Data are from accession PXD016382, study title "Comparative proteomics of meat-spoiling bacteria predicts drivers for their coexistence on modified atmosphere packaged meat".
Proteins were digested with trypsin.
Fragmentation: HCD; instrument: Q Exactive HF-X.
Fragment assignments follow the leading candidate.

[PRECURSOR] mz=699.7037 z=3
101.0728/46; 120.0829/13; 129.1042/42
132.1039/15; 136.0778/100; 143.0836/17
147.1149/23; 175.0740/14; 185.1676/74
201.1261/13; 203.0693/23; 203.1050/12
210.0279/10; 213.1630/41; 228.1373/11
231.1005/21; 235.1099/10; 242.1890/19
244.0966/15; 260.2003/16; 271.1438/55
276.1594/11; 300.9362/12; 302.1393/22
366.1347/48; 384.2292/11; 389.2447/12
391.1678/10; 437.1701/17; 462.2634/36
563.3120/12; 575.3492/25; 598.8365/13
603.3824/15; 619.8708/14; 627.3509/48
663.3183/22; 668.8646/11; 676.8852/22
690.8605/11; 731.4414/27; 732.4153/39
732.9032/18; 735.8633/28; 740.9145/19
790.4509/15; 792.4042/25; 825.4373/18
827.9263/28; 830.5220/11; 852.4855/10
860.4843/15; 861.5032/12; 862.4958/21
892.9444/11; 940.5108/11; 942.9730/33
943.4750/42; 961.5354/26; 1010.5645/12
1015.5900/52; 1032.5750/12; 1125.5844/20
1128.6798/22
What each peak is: 120.08 is imm F; 129.10 is y1-H2O; 147.11 is y1; 185.17 is a2; 213.16 is b2; 242.19 is y2-H2O; 260.20 is y2; 302.14 is int TEA; 389.24 is y3; 563.31 is y5; 690.86 is b13-NH3++; 735.86 is y13++; 792.40 is y14++; 827.93 is y15++; 942.97 is y17++; 943.48 is y17++ 13C
Suggested sequence: VLTEALGNSFDHIHSSELK
Certainty: very likely
Runners-up: nothing close
Modified residues: none
Chemical formula: C92H145N25O31
From protein: DNA polymerase III PolC-type (polC, A0A1D2JQL0)
Protein positions: 63-81
Neutral mass: 2096.089 Da
Residues the ladder does not order: V1-L2, T3-E4, G7-H14
Likely also present: SDYATEGVLKSDI [z=2] - 132.10 is y1; 203.07 is b2; 366.13 is b3; 437.17 is b4; 462.26 is y4; 575.35 is y5; 731.44 is y7; 860.48 is y8; 961.54 is y9; 1032.58 is y10